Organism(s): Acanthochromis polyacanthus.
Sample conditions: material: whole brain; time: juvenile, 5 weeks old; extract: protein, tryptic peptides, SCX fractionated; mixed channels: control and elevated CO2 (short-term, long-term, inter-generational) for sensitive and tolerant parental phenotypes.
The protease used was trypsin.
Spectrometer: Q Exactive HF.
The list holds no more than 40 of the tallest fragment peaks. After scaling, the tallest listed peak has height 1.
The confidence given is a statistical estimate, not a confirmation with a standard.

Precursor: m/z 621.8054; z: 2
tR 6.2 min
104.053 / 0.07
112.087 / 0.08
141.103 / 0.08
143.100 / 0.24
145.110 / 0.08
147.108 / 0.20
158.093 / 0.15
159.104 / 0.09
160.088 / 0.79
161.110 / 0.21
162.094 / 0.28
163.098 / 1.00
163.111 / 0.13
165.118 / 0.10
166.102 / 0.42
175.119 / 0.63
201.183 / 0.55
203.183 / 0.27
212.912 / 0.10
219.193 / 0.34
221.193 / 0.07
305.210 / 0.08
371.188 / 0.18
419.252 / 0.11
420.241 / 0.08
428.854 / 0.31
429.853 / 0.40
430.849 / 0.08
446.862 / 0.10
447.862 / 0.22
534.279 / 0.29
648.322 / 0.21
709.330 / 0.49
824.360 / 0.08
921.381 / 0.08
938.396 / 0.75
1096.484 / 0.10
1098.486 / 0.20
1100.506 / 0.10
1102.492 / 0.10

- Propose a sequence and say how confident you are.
  (+304.21)-NDNMSTTR
Confidence: 0.99

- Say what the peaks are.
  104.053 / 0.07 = immonium M
112.087 / 0.08 = immonium R-NH3
141.103 / 0.08 = n/a
143.100 / 0.24 = n/a
145.110 / 0.08 = n/a
147.108 / 0.20 = n/a
158.093 / 0.15 = y1-NH3
159.104 / 0.09 = n/a
160.088 / 0.79 = n/a
161.110 / 0.21 = n/a
162.094 / 0.28 = n/a
163.098 / 1.00 = n/a
163.111 / 0.13 = n/a
165.118 / 0.10 = n/a
166.102 / 0.42 = n/a
175.119 / 0.63 = y1
201.183 / 0.55 = n/a
203.183 / 0.27 = n/a
212.912 / 0.10 = n/a
219.193 / 0.34 = n/a
221.193 / 0.07 = n/a
305.210 / 0.08 = whole tag
371.188 / 0.18 = n/a
419.252 / 0.11 = b1
420.241 / 0.08 = n/a
428.854 / 0.31 = n/a
429.853 / 0.40 = n/a
430.849 / 0.08 = n/a
446.862 / 0.10 = n/a
447.862 / 0.22 = n/a
534.279 / 0.29 = b2
648.322 / 0.21 = b3
709.330 / 0.49 = y6
824.360 / 0.08 = y7
921.381 / 0.08 = n/a
938.396 / 0.75 = n/a
1096.484 / 0.10 = n/a
1098.486 / 0.20 = n/a
1100.506 / 0.10 = n/a
1102.492 / 0.10 = n/a

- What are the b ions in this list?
  b1, b2 and b3.

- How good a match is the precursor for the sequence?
  Error -1.2 ppm vs. calculated m/z 621.8061.